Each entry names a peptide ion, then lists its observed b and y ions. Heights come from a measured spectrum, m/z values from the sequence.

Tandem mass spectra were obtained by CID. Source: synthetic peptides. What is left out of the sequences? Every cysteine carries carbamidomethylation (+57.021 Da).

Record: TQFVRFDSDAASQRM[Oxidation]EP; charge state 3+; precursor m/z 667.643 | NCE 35
230.1135=3 "b2+"
245.1132=1 "y2+"
316.6794=1 "b5++"
377.1819=1 "b3+"
382.1738=3 "y6++"
390.2136=3 "b6++"
392.1486=2 "y3+"
417.6924=2 "y7++"
447.7271=1 "b7++"
453.2109=2 "y8++"
476.2504=2 "b4+"
491.2431=2 "b8++"
510.7244=1 "y9++"
548.2497=10 "y4+"
554.2404=4 "y10++"
584.2751=6 "b10++"
611.7538=3 "y11++"
619.7936=22 "b11++"
632.3515=3 "b5+"
663.3097=1 "b12++"
676.3083=4 "y5+"
685.2881=1 "y12++"
727.3389=6 "b13++"
763.3386=18 "y13++"
763.3403=18 "y6+"
779.4199=2 "b6+"
805.3895=6 "b14++"
812.8729=3 "y14++"
834.3774=6 "y7+"
878.9072=10 "b15++"
886.4070=21 "y15++"
894.4468=1 "b7+"
905.4146=2 "y8+"
943.4285=100 "b16++"
950.4363=1 "y16++"
981.4789=1 "b8+"
1020.4415=1 "y9+"
1096.5059=2 "b9+"
1107.4735=1 "y10+"
1167.5430=2 "b10+"
1222.5005=1 "y11+"
1238.5801=2 "b11+"
1325.6121=1 "b12+"

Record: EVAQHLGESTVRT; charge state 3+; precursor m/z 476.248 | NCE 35
188.1212=1 "y3++"
229.1183=5 "b2+"
238.6450=9 "y4++"
276.1666=14 "y2+"
282.1610=52 "y5++"
283.1401=3 "b5++"
300.1554=2 "b3+"
339.6821=2 "b6++"
346.6823=5 "y6++"
368.1928=1 "b7++"
375.1931=100 "y7++"
375.2350=100 "y3+"
428.2140=1 "b4+"
431.7351=19 "y8++"
432.7141=7 "b8++"
476.2302=1 "b9++"
476.2827=1 "y4+"
500.2645=55 "y9++"
526.7540=13 "b10++"
563.3148=63 "y5+"
564.2938=58 "y10++"
565.2729=9 "b5+"
576.2882=1 "b11++"
599.8124=91 "y11++"
649.3466=1 "y12++"
654.3387=3 "b12++"
678.3569=1 "b6+"
692.3574=8 "y6+"
735.3784=1 "b7+"
749.3788=5 "y7+"
862.4629=1 "y8+"
864.4210=1 "b8+"
951.4531=1 "b9+"
999.5218=1 "y9+"

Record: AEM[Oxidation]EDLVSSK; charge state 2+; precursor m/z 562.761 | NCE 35
201.0870=13 "b2+"
234.1448=7 "y2+"
267.1683=1 "y5++"
321.1768=68 "y3+"
348.1224=11 "b3+"
389.2031=1 "y7++"
420.2453=23 "y4+"
462.7208=100 "y8++"
477.1650=8 "b4+"
527.2421=15 "y9++"
533.3293=14 "y5+"
592.1919=9 "b5+"
648.3563=23 "y6+"
705.2760=16 "b6+"
777.3989=53 "y7+"
804.3444=42 "b7+"
891.3764=7 "b8+"
924.4343=82 "y8+"
978.4084=3 "b9+"
1053.4769=1 "y9+"

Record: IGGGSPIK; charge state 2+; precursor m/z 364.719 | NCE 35
147.1128=3 "y1+"
171.1128=24 "b2+"
228.1343=2 "b3+"
251.1552=1 "y5++"
260.1969=1 "y2+"
285.1557=1 "b4+"
308.1767=1 "y7++"
357.2496=2 "y3+"
372.1878=1 "b5+"
444.2816=1 "y4+"
469.2405=1 "b6+"
501.3031=3 "y5+"
558.3246=66 "y6+"
582.3246=3 "b7+"
615.3461=100 "y7+"

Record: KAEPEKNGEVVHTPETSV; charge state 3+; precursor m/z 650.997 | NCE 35
200.1394=1 "b2+"
205.1183=9 "y2+"
278.1423=1 "b5++"
306.1660=6 "y3+"
329.1819=13 "b3+"
342.1898=1 "b6++"
399.2112=2 "b7++"
426.2347=2 "b4+"
427.7220=2 "b8++"
435.2086=1 "y4+"
435.2218=1 "y8++"
492.2433=9 "b9++"
532.2613=26 "y5+"
541.7775=10 "b10++"
549.2773=19 "y10++"
555.2773=8 "b5+"
591.3117=26 "b11++"
633.3090=81 "y6+"
659.8411=24 "b12++"
683.3723=8 "b6+"
698.8570=2 "y13++"
710.3650=76 "b13++"
758.8914=2 "b14++"
763.3783=1 "y14++"
770.3679=9 "y7+"
797.4152=17 "b7+"
811.9047=39 "y15++"
823.4127=69 "b15++"
854.4366=4 "b8+"
869.4363=12 "y8+"
873.9365=100 "b16++"
876.4260=14 "y16++"
911.9445=72 "y17++"
917.4525=91 "b17++"
968.5048=9 "y9+"
983.4792=2 "b9+"
1082.5476=1 "b10+"
1097.5474=1 "y10+"
1154.5688=2 "y11+"
1181.6161=2 "b11+"
1268.6117=1 "y12+"
1318.6750=1 "b12+"
1396.7067=1 "y13+"
1419.7227=2 "b13+"
1516.7754=1 "b14+"
1525.7493=1 "y14+"

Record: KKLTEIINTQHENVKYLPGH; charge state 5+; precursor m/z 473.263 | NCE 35
155.5791=2 "y3++"
156.0768=33 "y1+"
157.7812=1 "b4+++"
212.1212=3 "y4++"
213.0982=11 "y2+"
236.1681=3 "b4++"
238.8026=1 "y6+++"
257.1972=2 "b2+"
271.8254=1 "y7+++"
276.1848=1 "b7+++"
293.6528=25 "y5++"
300.6894=9 "b5++"
310.1510=92 "y3+"
347.8816=10 "b9+++"
357.2314=22 "b6++"
357.7003=22 "y6++"
370.2813=4 "b3+"
390.5678=2 "b10+++"
398.5403=29 "y10+++"
407.2345=4 "y7++"
413.7735=30 "b7++"
423.2350=29 "y4+"
436.2541=23 "b11+++"
441.2264=9 "y11+++"
464.2560=40 "y8++"
471.3289=1 "b4+"
474.9090=3 "y12+++"
479.2683=3 "b12+++"
512.9233=100 "y13+++"
517.2826=20 "b13+++"
521.3188=24 "b9++"
528.7773=27 "y9++"
585.3481=8 "b10++"
586.2984=65 "y5+"
593.0037=7 "b15+++"
597.3067=78 "y10++"
600.3715=17 "b5+"
631.3269=35 "y16+++"
647.3582=1 "b16+++"
661.3360=8 "y11++"
665.0095=4 "y17+++"
685.0529=4 "b17+++"
702.7041=4 "y18+++"
711.8599=23 "y12++"
713.4556=11 "b6+"
714.3933=9 "y6+"
717.4038=1 "b18+++"
718.3988=1 "b12++"
736.4109=1 "b19+++"
745.4025=1 "y19+++"
768.8813=35 "y13++"
775.4203=25 "b13++"
813.4617=2 "y7+"
824.9545=32 "b14++"
825.4233=32 "y14++"
881.9654=1 "y15++"
889.0020=1 "b15++"
927.5047=3 "y8+"
940.5826=1 "b8+"
997.0105=1 "y17++"
1041.6302=1 "b9+"
1053.5526=1 "y18++"
1056.5472=2 "y9+"
1075.6021=1 "b18++"
1169.6888=1 "b10+"
1193.6062=1 "y10+"
1422.7124=1 "y12+"

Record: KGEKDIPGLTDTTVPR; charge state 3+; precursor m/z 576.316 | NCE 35
175.1190=3 "y1+"
186.1237=1 "b2+"
222.1343=1 "b4++"
236.6475=1 "y4++"
272.1717=32 "y2+"
287.1714=2 "y5++"
315.1663=49 "b3+"
336.1898=3 "b6++"
344.6848=1 "y6++"
371.2401=33 "y3+"
384.7162=11 "b7++"
395.2087=10 "y7++"
413.2269=23 "b8++"
443.2613=9 "b4+"
451.7507=3 "y8++"
469.7689=100 "b9++"
472.2878=60 "y4+"
480.2614=1 "y9++"
520.2928=88 "b10++"
528.7878=53 "y10++"
558.2882=38 "b5+"
573.3355=2 "y5+"
585.3299=11 "y11++"
628.3301=19 "b12++"
671.3723=65 "b6+"
678.8539=20 "b13++"
688.3624=93 "y6+"
706.8908=6 "y13++"
728.3881=25 "b14++"
768.4250=3 "b7+"
771.4121=18 "y14++"
776.9145=2 "b15++"
789.4101=80 "y7+"
799.9229=37 "y15++"
825.4465=11 "b8+"
902.4942=5 "y8+"
938.5306=33 "b9+"
959.5156=11 "y9+"
1039.5782=7 "b10+"
1056.5684=8 "y10+"
1154.6052=2 "b11+"
1169.6525=1 "y11+"
1255.6528=1 "b12+"
1284.6794=1 "y12+"
1356.7006=1 "b13+"

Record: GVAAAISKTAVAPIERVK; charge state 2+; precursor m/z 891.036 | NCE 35
299.1714=4 "b4+"
370.2085=15 "b5+"
400.2372=1 "b9++"
402.2823=7 "y3+"
483.2926=13 "b6+"
485.2900=1 "b11++"
520.8086=1 "b12++"
531.3250=3 "y4+"
542.3297=6 "y10++"
569.3350=1 "b13++"
570.3246=8 "b7+"
606.3771=1 "y11++"
644.4090=2 "y5+"
649.8932=7 "y12++"
690.3983=1 "b15++"
698.4196=6 "b8+"
706.4352=6 "y13++"
741.4617=75 "y6+"
768.4489=15 "b16++"
777.4723=10 "y15++"
799.4672=21 "b9+"
812.4988=84 "y7+"
817.9830=27 "b17++"
862.5251=6 "y17++"
870.5043=12 "b10+"
911.5673=36 "y8+"
969.5728=27 "b11+"
982.6044=47 "y9+"
1040.6099=24 "b12+"
1083.6521=100 "y10+"
1137.6626=1 "b13+"
1211.7471=29 "y11+"
1250.7467=3 "b14+"
1298.7791=63 "y12+"
1379.7893=6 "b15+"
1411.8632=14 "y13+"
1482.9003=6 "y14+"
1535.8904=1 "b16+"
1553.9374=1 "y15+"
1624.9745=1 "y16+"
1634.9589=1 "b17+"

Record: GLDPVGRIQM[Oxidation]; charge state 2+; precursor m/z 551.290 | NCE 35
166.0532=3 "y1+"
171.1128=2 "b2+"
286.1397=7 "b3+"
294.1118=5 "y2+"
348.1954=1 "b7++"
360.1971=1 "y6++"
383.1925=1 "b4+"
407.1959=3 "y3+"
408.7234=100 "y7++"
466.2369=45 "y8++"
468.7667=2 "b9++"
482.2609=6 "b5+"
539.2824=2 "b6+"
563.2970=2 "y4+"
620.3185=15 "y5+"
695.3835=4 "b7+"
719.3868=3 "y6+"
808.4676=12 "b8+"
816.4396=21 "y7+"
931.4666=5 "y8+"
936.5261=15 "b9+"

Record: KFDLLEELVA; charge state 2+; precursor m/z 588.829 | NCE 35
189.1234=2 "y2+"
276.1707=1 "b2+"
302.2074=1 "y3+"
309.1865=1 "b5++"
391.1976=1 "b3+"
431.2500=3 "y4+"
438.2291=1 "b7++"
494.7711=24 "b8++"
504.2816=12 "b4+"
544.3054=100 "b9++"
560.2926=16 "y5+"
617.3657=6 "b5+"
673.3767=2 "y6+"
746.4083=4 "b6+"
786.4608=1 "y7+"
875.4509=3 "b7+"
901.4877=1 "y8+"
988.5350=18 "b8+"
1048.5562=3 "y9+"
1087.6034=2 "b9+"